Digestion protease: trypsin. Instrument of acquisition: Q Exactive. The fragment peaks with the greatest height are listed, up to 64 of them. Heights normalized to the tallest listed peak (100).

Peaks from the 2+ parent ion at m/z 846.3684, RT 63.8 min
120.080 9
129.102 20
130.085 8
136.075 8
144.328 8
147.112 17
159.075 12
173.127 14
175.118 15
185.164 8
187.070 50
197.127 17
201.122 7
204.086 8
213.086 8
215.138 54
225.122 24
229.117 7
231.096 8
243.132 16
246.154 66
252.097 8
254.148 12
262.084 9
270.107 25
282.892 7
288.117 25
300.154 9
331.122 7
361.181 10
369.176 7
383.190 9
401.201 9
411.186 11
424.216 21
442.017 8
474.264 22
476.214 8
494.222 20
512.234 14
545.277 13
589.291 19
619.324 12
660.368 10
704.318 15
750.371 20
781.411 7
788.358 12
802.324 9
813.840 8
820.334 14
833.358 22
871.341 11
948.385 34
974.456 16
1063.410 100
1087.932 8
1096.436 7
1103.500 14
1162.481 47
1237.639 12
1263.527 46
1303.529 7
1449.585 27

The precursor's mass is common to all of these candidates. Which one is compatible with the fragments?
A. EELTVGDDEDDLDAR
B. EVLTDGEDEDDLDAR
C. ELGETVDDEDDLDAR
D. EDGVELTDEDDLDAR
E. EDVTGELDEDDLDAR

C - ELGETVDDEDDLDAR. Matched b and y ions stand at 9 for A, 9 for B, 14 for C, 8 for D and 8 for E.

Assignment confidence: confident
Peak annotations:
- y1 +R, 175.118
- y2 +A, 246.154
- y3 +D, 361.181
- y4 +L, 474.264
- y5 +D, 589.291
- y6 +D, 704.318
- y7 +E, 833.358
- y8 +D, 948.385
- y9 +D, 1063.410
- y10 +V, 1162.481
- y11 +T, 1263.527
- y13 +GE, 1449.585
- b2 +EL, 243.132
- b3 +G, 300.154
- b2-H2O, 225.122
- b4-H2O, 411.186
- b5-H2O, 512.234
- a2, 215.138
- internal GE-CO, 159.075
- internal TV-CO, 173.127
- internal GE, 187.070
- internal TV, 201.122
- internal ET-H2O, 213.086
- internal DL, 229.117
- internal ET, 231.096
- internal GET-H2O, 270.107
- internal GET, 288.117
- internal LGET, 401.201